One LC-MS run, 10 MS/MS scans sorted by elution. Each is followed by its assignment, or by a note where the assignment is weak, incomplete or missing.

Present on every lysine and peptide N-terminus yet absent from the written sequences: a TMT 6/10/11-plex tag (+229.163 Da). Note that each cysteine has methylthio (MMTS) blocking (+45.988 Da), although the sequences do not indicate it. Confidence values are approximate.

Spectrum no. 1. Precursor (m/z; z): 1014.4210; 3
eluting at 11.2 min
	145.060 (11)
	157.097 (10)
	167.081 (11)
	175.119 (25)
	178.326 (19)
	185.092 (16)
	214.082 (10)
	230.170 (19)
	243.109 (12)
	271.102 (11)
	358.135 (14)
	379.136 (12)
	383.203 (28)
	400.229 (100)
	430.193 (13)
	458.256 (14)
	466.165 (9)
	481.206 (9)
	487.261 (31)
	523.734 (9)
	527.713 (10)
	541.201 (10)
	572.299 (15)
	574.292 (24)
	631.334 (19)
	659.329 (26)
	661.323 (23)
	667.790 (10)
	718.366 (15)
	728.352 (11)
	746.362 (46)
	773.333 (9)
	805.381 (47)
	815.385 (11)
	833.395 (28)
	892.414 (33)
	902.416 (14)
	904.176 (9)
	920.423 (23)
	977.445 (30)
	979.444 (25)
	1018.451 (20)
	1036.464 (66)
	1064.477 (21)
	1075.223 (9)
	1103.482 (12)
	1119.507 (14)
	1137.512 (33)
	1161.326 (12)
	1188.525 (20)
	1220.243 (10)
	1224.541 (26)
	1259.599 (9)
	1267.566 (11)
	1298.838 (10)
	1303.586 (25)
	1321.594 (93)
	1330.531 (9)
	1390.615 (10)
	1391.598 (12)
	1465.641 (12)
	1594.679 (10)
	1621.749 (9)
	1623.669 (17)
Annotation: 175.12 y1 +R, 400.23 y4 +PGA, 487.26 y5 +S, 574.29 y6 +S, 661.32 y7 +S, 805.38 y9 +GS, 892.41 y10 +S, 979.44 y11 +S, 1036.46 y12 +G, 1137.51 y13 +T, 1224.54 y14 +S, 1321.59 y15 +P, 1465.64 y17 +GS, 458.26 b4, 572.30 b5 +N, 659.33 b6 +S, 746.36 b7 +S, 833.40 b8 +S, 920.42 b9 +S, 977.45 b10 +G, 1064.48 b11 +S, 383.20 y4-NH3, 1018.45 y12-H2O, 1119.51 y13-H2O, 1303.59 y15-H2O, 1390.62 y16-H2O, 728.35 b7-H2O, 815.39 b8-H2O, 902.42 b9-H2O, 1103.48 b12-H2O, 1391.60 b16-H3PO4, 631.33 a6, 718.37 a7, 145.06 int. SG, 157.10 int. SP-CO, 167.08 int. SP-H2O, 185.09 int. SP, 430.19 int. PSTGS, 230.17 whole tag
Interpretation: GGGGNSSSSGSGSGS[Phospho]GSGSPSTGSSGSSSSPGAR [0.35] or GGGGNSSSSGSGS[Phospho]GSGSGSPSTGSSGSSSSPGAR [0.35] or GGGGNSSSSGSGSGSGSGS[Phospho]PSTGSSGSSSSPGAR [0.15] or GGGGNSSSSGS[Phospho]GSGSGSGSPSTGSSGSSSSPGAR [0.10]
The peaks do not settle the modification site.
From protein: Aspartyl/asparaginyl beta-hydroxylase (Asph, Q8BSY0)

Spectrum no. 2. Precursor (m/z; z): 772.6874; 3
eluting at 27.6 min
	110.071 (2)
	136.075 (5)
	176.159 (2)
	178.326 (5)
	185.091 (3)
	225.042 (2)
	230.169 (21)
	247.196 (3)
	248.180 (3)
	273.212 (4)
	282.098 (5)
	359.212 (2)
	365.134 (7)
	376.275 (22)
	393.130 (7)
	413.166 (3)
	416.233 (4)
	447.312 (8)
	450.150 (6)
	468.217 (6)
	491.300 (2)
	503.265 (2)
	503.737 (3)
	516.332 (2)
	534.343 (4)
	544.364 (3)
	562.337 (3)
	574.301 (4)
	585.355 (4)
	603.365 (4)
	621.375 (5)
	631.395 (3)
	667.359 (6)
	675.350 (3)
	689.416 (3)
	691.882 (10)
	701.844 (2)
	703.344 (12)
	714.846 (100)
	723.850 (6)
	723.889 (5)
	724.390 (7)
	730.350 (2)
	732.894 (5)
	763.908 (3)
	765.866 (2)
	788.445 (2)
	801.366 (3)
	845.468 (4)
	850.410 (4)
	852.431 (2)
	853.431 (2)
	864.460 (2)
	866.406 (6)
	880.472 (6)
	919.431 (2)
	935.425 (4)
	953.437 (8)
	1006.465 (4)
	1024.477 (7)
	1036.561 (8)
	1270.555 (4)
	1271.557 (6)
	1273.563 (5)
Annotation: 376.28 y1 +K, 447.31 y2 +A, 534.34 y3 +S, 416.23 b2 +AD, 503.27 b3 +S, 574.30 b4 +A, 703.34 b5 +E, 866.41 b6 +Y, 953.44 b7 +S, 1024.48 b8 +A, 516.33 y3-H2O, 603.37 y4-H3PO4, 788.45 y6-H3PO4, 845.47 y7-H3PO4, 935.43 b7-H2O, 1006.47 b8-H2O, 273.21 a1, 675.35 a5, 136.08 imm. Y, 230.17 whole tag
Interpretation: ADSAEYSAM[Oxidation]TTGGQS[Phospho]SAK [0.50] or ADSAEYSAM[Oxidation]T[Phospho]TGGQSSAK [0.20] or ADSAEYSAM[Oxidation]TT[Phospho]GGQSSAK [0.20] or ADSAEYS[Phospho]AM[Oxidation]TTGGQSSAK [0.05]
The peaks do not settle the modification site.
From protein: Myosin-binding protein C, slow-type (Mybpc1, A0A571BEN1)

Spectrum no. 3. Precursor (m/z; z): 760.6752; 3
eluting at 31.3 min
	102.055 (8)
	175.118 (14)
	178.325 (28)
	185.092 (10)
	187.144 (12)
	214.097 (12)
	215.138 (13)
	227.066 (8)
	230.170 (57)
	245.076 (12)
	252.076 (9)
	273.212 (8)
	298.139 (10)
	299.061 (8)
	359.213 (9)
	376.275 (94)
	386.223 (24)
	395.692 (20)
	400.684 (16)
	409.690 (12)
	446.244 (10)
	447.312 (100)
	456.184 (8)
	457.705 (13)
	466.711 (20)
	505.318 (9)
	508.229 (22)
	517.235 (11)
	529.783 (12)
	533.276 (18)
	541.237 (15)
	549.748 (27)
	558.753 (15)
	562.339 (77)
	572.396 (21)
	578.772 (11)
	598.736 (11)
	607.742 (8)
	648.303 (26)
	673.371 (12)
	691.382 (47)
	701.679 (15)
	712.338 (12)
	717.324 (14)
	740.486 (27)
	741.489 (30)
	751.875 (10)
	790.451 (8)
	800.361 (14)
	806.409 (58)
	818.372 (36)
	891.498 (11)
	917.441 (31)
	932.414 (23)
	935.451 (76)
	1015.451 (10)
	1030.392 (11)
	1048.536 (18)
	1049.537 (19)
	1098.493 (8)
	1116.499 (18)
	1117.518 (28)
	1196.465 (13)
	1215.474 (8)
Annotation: 376.28 y1 +K, 447.31 y2 +A, 562.34 y3 +D, 691.38 y4 +E, 806.41 y5 +D, 935.45 y6 +E, 1048.54 y7 +I, 359.21 b1 +E, 446.24 b2 +S, 533.28 b3 +S, 648.30 b4 +D, 1030.39 b7 +S[Phospho]TN, 673.37 y4-H2O, 917.44 y6-H2O, 717.32 b5-H3PO4, 818.37 b6-H3PO4, 932.41 b7-H3PO4, 187.14 int. TI-CO, 215.14 int. TI, 227.07 int. ED-H2O, 245.08 int. ED, 102.06 imm. E, 230.17 whole tag, 1049.54 y7 M+1
Interpretation: ESSDS[Phospho]TNTTIEDEDAK [0.90] or ESSDST[Phospho]NTTIEDEDAK [0.10]
The peaks do not settle the modification site.
Elemental formula: C83[13C]8H149N20[15N]2O43P
Theoretical neutral mass: 2279.0096 Da
Matched intensity: 57%
From protein: Calcium/calmodulin-dependent protein kinase type II subunit beta (Camk2b, P28652)

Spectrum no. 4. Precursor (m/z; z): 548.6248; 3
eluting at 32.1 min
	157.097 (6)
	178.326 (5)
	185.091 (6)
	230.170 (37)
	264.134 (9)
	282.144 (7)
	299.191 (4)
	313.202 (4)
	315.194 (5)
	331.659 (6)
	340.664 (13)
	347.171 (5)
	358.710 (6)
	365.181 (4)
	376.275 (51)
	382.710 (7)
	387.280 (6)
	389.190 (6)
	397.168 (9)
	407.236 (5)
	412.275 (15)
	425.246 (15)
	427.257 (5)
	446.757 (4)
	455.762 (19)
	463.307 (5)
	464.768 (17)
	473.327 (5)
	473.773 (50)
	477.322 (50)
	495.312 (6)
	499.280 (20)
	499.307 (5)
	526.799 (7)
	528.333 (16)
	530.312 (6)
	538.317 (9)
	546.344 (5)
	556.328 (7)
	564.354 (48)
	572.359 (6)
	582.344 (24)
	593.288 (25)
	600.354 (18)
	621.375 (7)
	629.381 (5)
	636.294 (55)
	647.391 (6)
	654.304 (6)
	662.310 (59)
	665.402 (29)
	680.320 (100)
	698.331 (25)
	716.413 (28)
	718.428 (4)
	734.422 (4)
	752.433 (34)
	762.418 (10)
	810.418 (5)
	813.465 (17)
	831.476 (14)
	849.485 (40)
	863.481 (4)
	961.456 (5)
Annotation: 376.28 y1 +K, 477.32 y2 +T, 564.35 y3 +S, 665.40 y4 +T, 752.43 y5 +S, 849.49 y6 +P, 425.25 y6^2, 473.77 y7^2 +P, 397.17 b1 +S[Phospho], 698.33 b4 +ITS, 546.34 y3-H2O, 647.39 y4-H2O, 734.42 y5-H2O, 831.48 y6-H2O, 464.77 y7-H2O^2, 412.28 b2-H3PO4, 593.29 b3-H2O, 600.35 b4-H3PO4, 680.32 b4-H2O, 961.46 b7-H2O, 157.10 int. SP-CO, 185.09 int. SP, 264.13 int. SPP-H2O, 282.14 int. SPP, 230.17 whole tag
Interpretation: S[Phospho]ITSPPSTSTK [0.99]
Elemental formula: C62[13C]8H121N14[15N]2O26P
Theoretical neutral mass: 1642.8585 Da
Matched intensity: 60%
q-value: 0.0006
From protein: Nuclear factor 1 (Nfix, Q3TYK3)

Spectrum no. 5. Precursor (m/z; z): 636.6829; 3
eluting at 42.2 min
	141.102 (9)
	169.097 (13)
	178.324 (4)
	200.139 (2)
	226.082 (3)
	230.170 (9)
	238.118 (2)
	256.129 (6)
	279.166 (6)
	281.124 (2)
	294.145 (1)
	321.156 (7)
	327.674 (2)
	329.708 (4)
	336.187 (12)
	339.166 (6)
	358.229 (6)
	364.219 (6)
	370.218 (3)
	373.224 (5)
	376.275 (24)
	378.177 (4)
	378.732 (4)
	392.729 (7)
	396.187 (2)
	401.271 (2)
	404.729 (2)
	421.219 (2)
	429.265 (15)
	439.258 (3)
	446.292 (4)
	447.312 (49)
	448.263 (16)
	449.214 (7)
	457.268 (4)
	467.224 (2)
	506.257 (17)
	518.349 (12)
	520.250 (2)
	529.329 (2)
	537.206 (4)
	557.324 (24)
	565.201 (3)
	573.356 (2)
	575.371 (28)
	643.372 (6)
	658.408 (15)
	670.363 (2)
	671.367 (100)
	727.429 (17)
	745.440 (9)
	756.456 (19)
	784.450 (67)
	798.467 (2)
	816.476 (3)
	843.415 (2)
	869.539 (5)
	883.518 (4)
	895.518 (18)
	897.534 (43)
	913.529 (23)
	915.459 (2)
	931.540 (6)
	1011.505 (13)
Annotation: 376.28 y1 +K, 447.31 y2 +A, 518.35 y3 +A, 575.37 y4 +G, 843.42 y6 +ST[Phospho], 1011.51 y8 +PA, 506.26 y8^2, 358.23 b2 +GA, 429.27 b3 +A, 557.32 b4 +Q, 671.37 b5 +N, 784.45 b6 +I, 897.53 b7 +I, 658.41 y5-H3PO4, 329.71 y5-H3PO4^2, 745.44 y6-H3PO4, 373.22 y6-H3PO4^2, 816.48 y7-H3PO4, 449.21 y7-NH3^2, 913.53 y8-H3PO4, 457.27 y8-H3PO4^2, 401.27 a3, 529.33 a4, 643.37 a5, 756.46 a6, 869.54 a7, 141.10 int. PA-CO, 169.10 int. PA, 238.12 int. PAS-H2O, 256.13 int. PAS, 565.20 int. PAST[Phospho]GA, 230.17 whole tag
Interpretation: GAAQNIIPAST[Phospho]GAAK [0.95] or GAAQNIIPAS[Phospho]TGAAK [0.05]
The peaks do not settle the modification site.
Elemental formula: C74[13C]8H141N20[15N]2O27P
Theoretical neutral mass: 1907.0283 Da
Matched intensity: 78%
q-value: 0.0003

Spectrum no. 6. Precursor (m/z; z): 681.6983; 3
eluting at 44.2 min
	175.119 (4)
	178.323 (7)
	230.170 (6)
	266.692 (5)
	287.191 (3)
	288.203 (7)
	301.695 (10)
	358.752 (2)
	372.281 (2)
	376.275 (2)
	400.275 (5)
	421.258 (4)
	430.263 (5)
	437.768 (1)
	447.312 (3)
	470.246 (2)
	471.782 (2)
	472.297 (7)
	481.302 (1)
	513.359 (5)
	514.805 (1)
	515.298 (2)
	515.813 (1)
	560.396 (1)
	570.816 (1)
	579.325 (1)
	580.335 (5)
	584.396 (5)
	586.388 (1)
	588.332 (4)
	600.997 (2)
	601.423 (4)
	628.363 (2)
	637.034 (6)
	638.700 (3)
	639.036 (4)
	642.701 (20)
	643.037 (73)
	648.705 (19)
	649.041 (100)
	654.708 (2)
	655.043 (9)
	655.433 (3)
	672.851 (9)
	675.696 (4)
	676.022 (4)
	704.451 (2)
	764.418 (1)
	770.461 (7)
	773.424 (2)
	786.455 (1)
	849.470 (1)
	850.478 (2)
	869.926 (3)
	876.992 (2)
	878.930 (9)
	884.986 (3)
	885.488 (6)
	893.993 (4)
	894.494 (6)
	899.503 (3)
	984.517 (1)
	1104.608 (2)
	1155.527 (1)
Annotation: 175.12 y1 +R, 266.69 y2^2 +K, 287.19 b1 +G, 400.28 b2 +I, 513.36 b3 +L, 584.40 b4 +A, 655.43 b5 +A, 770.46 b6 +D, 899.50 b7 +E, 586.39 y3-NH3, 372.28 a2, 649.04 precursor-H3PO4^3, 675.70 precursor-H2O^3, 676.02 precursor-NH3^3, 230.17 whole tag
Interpretation: GILAADESVGS[Phospho]MAKR [0.50] or GILAADES[Phospho]VGSMAKR [0.40]
The peaks do not settle the modification site.
From protein: Fructose-bisphosphate aldolase C (Aldoc, P05063)

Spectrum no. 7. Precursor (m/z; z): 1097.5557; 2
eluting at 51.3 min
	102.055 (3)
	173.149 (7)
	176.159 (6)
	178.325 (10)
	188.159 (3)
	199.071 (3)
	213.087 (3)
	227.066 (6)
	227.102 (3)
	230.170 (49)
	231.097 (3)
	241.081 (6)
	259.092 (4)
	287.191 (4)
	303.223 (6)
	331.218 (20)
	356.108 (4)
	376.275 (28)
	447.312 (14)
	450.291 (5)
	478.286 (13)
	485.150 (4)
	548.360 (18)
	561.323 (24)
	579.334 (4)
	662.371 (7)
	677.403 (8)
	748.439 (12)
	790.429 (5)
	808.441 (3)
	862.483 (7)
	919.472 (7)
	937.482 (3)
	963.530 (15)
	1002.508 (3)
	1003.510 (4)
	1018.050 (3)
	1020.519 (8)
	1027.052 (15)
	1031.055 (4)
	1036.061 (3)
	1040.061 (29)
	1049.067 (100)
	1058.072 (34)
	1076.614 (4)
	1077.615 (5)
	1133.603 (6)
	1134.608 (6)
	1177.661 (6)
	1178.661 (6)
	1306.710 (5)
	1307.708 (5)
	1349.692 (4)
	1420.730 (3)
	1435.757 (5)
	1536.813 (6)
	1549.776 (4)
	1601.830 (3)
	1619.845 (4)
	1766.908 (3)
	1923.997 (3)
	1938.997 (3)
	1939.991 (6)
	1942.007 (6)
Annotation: 376.28 y1 +K, 447.31 y2 +A, 548.36 y3 +T, 677.40 y4 +E, 748.44 y5 +A, 862.48 y6 +N, 963.53 y7 +T, 1076.61 y8 +I, 1177.66 y9 +T, 1306.71 y10 +E, 331.22 b1 +T, 478.29 b2 +F, 579.33 b3 +T, 561.32 b3-H2O, 662.37 b4-H3PO4, 790.43 b5-H3PO4, 919.47 b6-H3PO4, 1020.52 b7-H3PO4, 1133.60 b8-H3PO4, 303.22 a1, 450.29 a2, 102.06 imm. E, 230.17 whole tag, 1077.62 y8 M+1, 1134.61 b8-H3PO4 M+1, 1178.66 y9 M+1, 1307.71 y10 M+1
Interpretation: TFTT[Phospho]QETITNAETAK [0.85] or TFTTQET[Phospho]ITNAETAK [0.05] or TFT[Phospho]TQETITNAETAK [0.05]
The peaks do not settle the modification site.
Elemental formula: C86[13C]8H155N20[15N]2O35P
Theoretical neutral mass: 2193.0972 Da
Matched intensity: 48%

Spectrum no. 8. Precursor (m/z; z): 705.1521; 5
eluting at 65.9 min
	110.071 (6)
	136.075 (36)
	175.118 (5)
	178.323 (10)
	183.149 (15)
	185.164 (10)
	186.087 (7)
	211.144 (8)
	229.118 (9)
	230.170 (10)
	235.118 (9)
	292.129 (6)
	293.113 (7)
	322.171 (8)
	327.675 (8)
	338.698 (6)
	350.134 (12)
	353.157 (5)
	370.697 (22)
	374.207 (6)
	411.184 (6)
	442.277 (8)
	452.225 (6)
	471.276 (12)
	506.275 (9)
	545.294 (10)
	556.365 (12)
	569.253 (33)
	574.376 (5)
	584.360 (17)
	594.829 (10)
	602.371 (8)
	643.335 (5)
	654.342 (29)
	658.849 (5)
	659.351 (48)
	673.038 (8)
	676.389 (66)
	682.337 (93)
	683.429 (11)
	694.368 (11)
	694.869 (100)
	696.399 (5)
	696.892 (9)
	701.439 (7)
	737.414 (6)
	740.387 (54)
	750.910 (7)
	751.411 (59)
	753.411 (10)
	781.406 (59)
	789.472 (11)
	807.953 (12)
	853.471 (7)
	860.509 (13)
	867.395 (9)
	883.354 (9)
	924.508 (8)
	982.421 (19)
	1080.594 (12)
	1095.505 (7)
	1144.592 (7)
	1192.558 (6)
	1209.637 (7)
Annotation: 175.12 y1 +R, 506.28 y4 +AIM[Oxidation], 643.34 y5 +H, 322.17 y5^2, 740.39 y6 +P, 370.70 y6^2, 853.47 y7 +L, 924.51 y8 +A, 1144.59 y10 +GY, 569.25 b3 +TT[Phospho]G, 682.34 b4 +I, 781.41 b5 +V, 442.28 y4-CH4SO, 676.39 y6-CH4SO, 338.70 y6-CH4SO^2, 789.47 y7-CH4SO, 860.51 y8-CH4SO, 1080.59 y10-CH4SO, 1209.64 y11-CH4SO, 471.28 b3-H3PO4, 584.36 b4-H3PO4, 683.43 b5-H3PO4, 654.34 a4, 753.41 a5, 292.13 int. GYA, 350.13 int. YEG, 353.16 int. THN, 374.21 int. PIY, 452.23 int. VTHN, 110.07 imm. H, 136.08 imm. Y, 230.17 whole tag
Interpretation: TT[Phospho]GIVLDSGDGVTHNVPIYEGYALPHAIM[Oxidation]R [0.50] or T[Phospho]TGIVLDSGDGVTHNVPIYEGYALPHAIM[Oxidation]R [0.40]
The peaks do not settle the modification site.

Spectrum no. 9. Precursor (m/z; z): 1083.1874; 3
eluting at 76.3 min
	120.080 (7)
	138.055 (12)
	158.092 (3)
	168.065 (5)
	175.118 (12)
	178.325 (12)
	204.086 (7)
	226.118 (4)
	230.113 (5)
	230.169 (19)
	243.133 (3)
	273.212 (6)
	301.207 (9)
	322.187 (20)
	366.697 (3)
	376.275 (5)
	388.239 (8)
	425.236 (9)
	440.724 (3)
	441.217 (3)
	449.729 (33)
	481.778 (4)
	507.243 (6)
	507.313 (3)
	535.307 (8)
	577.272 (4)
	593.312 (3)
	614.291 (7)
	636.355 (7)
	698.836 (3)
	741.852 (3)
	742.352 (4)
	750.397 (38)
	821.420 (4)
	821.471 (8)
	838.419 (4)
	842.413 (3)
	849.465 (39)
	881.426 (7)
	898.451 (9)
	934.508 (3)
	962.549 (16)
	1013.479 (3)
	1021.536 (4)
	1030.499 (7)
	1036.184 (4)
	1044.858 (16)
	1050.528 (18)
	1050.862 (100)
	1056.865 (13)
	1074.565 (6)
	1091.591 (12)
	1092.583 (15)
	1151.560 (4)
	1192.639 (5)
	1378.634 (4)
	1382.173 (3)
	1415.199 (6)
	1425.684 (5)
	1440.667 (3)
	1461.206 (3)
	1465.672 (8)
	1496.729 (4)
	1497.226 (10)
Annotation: 175.12 y1 +R, 322.19 y2 +F, 226.12 y3^2 +E, 614.29 y4 +Y, 898.45 y6 +QR, 449.73 y6^2, 1013.48 y7 +D, 507.24 y7^2, 301.21 b1 +A, 388.24 b2 +S, 535.31 b3 +F, 636.36 b4 +T, 750.40 b5 +N, 849.47 b6 +V, 962.55 b7 +I, 1091.59 b8 +E, 1192.64 b9 +T, 158.09 y1-NH3, 881.43 y6-NH3, 440.72 y6-H2O^2, 441.22 y6-NH3^2, 741.85 y12-H3PO4^2, 1465.67 y24-NH3^2, 1074.57 b8-NH3, 273.21 a1, 507.31 a3, 821.47 a6, 1050.53 precursor-H3PO4^3, 230.11 int. TQ, 243.13 int. IE, 577.27 int. QRYE, 120.08 imm. F, 230.17 whole tag, 742.35 y12-H3PO4^2 M+1
Interpretation: ASFTNVIETQFTVS[Phospho]GLTEDQRYEFR [0.65] or ASFTNVIETQFTVSGLT[Phospho]EDQRYEFR [0.30]
The peaks do not settle the modification site.
From protein: Titin (Ttn, A2ASS6)

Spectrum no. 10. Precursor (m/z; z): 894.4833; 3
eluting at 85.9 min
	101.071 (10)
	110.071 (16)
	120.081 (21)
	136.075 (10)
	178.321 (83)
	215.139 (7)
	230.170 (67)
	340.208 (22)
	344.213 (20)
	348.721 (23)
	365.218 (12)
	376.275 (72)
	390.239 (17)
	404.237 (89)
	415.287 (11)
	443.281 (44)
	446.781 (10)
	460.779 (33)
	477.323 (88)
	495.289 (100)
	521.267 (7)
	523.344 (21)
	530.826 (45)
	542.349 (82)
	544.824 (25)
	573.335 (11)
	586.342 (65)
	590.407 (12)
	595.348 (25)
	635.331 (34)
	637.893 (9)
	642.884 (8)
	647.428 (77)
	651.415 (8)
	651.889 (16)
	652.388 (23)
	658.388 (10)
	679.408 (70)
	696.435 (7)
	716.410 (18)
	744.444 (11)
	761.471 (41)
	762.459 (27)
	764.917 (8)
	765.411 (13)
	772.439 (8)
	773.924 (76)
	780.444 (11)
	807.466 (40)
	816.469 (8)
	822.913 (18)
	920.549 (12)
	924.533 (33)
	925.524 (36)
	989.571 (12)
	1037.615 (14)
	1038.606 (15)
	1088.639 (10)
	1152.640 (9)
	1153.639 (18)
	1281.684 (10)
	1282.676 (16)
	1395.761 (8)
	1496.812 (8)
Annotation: 376.28 y1 +K, 477.32 y2 +T, 590.41 y3 +I, 647.43 y4 +G, 761.47 y5 +N, 924.53 y6 +Y, 1037.62 y7 +L, 1152.64 y8 +D, 1281.68 y9 +E, 344.21 b1 +N, 443.28 b2 +V, 542.35 b3 +V, 679.41 b4 +H, 340.21 b4^2, 807.47 b5 +Q, 404.24 b5^2, 920.55 b6 +L, 460.78 b6^2, 822.91 b12^2, 744.44 y5-NH3, 989.57 b7-H3PO4, 495.29 b7-H3PO4^2, 1088.64 b8-H3PO4, 544.82 b8-H3PO4^2, 595.35 b9-H3PO4^2, 635.33 b9-H2O^2, 651.89 b10-H3PO4^2, 716.41 b11-H3PO4^2, 773.92 b12-H3PO4^2, 415.29 a2, 651.42 a4, 215.14 int. TL, 101.07 imm. Q, 110.07 imm. H, 136.08 imm. Y, 230.17 whole tag, 652.39 b10-H3PO4^2 M+1, 1282.68 y9 M+1
Interpretation: NVVHQLS[Phospho]VTLEDLYNGITK [0.99]
Elemental formula: C111[13C]8H196N27[15N]2O38P
Theoretical neutral mass: 2680.4243 Da
Matched intensity: 71%
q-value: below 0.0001
From protein: DnaJ homolog subfamily A member 4 (Dnaja4, Q9JMC3)

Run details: Organism(s): Mus musculus. Sample conditions: strain: C57BL/6J; material: quadriceps muscle; extract: TiO2 phosphopeptide enrichment (acetyl-lysine flow-through); sex: female; mixed groups: young, aged, aged + Corylin, pooled reference. The proteins were cleaved with trypsin. The mass spectrometer was Orbitrap Fusion Lumos.